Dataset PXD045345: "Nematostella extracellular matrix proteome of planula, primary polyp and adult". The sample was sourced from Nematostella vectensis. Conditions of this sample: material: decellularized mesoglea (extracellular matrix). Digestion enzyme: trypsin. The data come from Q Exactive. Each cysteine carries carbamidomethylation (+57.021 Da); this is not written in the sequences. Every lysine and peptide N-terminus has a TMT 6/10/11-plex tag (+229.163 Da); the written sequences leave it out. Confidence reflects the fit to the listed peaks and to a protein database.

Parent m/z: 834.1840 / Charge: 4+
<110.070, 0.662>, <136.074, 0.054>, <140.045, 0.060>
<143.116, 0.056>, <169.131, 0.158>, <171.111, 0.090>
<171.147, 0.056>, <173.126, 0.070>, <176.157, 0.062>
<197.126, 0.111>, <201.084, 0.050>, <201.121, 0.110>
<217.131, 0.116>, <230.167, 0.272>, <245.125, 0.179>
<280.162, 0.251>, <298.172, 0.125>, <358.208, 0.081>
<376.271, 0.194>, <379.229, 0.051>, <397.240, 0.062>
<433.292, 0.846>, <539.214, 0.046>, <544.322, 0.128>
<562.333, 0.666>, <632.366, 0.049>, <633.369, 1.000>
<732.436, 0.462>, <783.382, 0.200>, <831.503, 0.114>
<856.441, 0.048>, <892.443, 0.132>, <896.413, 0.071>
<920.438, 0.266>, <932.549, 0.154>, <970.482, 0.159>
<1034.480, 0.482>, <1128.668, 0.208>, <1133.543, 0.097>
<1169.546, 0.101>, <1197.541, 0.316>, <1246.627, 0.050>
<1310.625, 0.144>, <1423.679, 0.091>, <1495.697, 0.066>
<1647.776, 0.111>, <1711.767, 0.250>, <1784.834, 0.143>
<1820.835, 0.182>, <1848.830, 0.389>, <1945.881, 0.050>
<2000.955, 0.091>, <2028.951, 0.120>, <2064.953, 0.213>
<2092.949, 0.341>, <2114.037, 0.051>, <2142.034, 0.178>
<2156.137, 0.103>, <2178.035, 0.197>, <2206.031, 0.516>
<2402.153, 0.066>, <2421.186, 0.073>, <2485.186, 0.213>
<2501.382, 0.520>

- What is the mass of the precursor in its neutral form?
  3332.707 Da, where the mass equals 4 times (m/z − 1.00728).

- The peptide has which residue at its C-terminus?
  Lysine, K.

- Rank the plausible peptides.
  AM(+15.99)TYAHNYLGQTDHPFLPVTVVAEGK
P(correct): 99%

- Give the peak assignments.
  376.271 y1, 433.292 y2, 562.333 y3, 633.369 y4, 732.436 y5, 831.503 y6, 932.549 y7, 1128.668 y9, 783.382 b5, 920.438 b6, 1034.480 b7, 1197.541 b8, 1310.625 b9, 1495.697 b11, 1711.767 b13, 1848.830 b14, 1945.881 b15, 2092.949 b16, 2206.031 b17, 2402.153 b19, 544.322 y3-H2O, 358.208 y5-NH3++, 856.441 b6-CH4SO, 970.482 b7-CH4SO, 1133.543 b8-CH4SO, 1246.627 b9-CH4SO, 1647.776 b13-CH4SO, 1784.834 b14-CH4SO, 2028.951 b16-CH4SO, 2142.034 b17-CH4SO, 2485.186 b20-H2O, 892.443 a6, 1169.546 a8, 1820.835 a14, 2064.953 a16, 2178.035 a17, 143.116 int. LG-CO, 169.131 int. PV-CO, 171.111 int. LG, 173.126 int. VT-CO, 197.126 int. PV, 201.084 int. AE, 201.121 int. VT, 217.131 int. PF-CO, 245.125 int. PF, 280.162 int. PVT-H2O, 298.172 int. PVT, 397.240 int. PVTV, 110.070 imm H, 136.074 imm Y, 230.167 tag ion

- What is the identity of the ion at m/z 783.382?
  m/z 783.382 is labelled b5, which refers to the first 5 residues (AMTYA), charge 1+.

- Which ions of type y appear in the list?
  y1, y2, y3, y4, y5, y6, y7 and y9.

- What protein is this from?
  Gelsolin-like domain-containing protein (NEMVEDRAFT_v1g98476, A7RZ88), residues 314 to 339.